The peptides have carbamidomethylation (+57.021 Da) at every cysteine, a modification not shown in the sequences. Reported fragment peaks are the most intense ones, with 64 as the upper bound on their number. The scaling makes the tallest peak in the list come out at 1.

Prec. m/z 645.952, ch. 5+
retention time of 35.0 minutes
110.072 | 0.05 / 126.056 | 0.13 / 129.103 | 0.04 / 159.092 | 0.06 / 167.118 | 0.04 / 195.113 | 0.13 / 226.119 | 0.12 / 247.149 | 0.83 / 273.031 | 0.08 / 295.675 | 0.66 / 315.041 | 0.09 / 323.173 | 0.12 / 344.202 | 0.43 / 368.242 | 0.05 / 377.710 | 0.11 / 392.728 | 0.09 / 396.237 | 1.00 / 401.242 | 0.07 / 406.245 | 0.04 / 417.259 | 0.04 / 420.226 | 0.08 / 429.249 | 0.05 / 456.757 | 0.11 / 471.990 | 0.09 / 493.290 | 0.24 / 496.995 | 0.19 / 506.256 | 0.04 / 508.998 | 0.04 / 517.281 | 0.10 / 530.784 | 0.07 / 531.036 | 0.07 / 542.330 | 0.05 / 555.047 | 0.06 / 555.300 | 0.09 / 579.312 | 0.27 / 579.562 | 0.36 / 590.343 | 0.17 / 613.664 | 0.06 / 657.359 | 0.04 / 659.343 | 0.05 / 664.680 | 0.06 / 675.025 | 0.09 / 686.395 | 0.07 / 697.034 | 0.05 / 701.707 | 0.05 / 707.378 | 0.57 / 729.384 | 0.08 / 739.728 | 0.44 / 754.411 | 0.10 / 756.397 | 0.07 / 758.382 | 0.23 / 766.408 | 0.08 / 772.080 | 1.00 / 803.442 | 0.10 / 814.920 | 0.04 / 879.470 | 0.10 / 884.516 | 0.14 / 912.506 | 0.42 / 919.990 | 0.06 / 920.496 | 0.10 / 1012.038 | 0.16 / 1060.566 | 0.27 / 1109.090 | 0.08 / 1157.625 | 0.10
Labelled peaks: y3+ +NRK 417.259, y6+ +KEE 803.442, y12++ 758.382, y13++ +I 814.920, y15++ +PL 919.990, y15+++ 613.664, y17++ +PS 1012.038, y17+++ 675.025, y18++ +P 1060.566, y18+++ 707.378, y19++ +P 1109.090, y19+++ 739.728, y20++ +P 1157.625, y20+++ 772.080, y23+++ +PPQ 879.470, b4+ 396.237, b5+ +P 493.290, b5++ 247.149, b6+ +P 590.343, b6++ 295.675, b7++ +P 344.202, b8++ +P 392.728, b9+ +Q 912.506, b9++ 456.757, y1-H2O+ 129.103, a4+ 368.242, a9+ 884.516, internal PP-CO 167.118, internal PP 195.113, internal PQ 226.119, internal PPQ 323.173, internal PPPQ 420.226, internal PPPPQ 517.281, y15++ M+1 920.496
Top candidate: RAPAPPPPQPPPPSPLIPNRTEDKEENRK (99%)
Calculated mass: 3224.7054 Da; Matched intensity: 75%; Source protein: Protein cordon-bleu (COBL, O75128); Species: Homo sapiens

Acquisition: Species of origin: Homo sapiens. Proteins were subjected to digestion with trypsin. The data were collected using HCD fragmentation.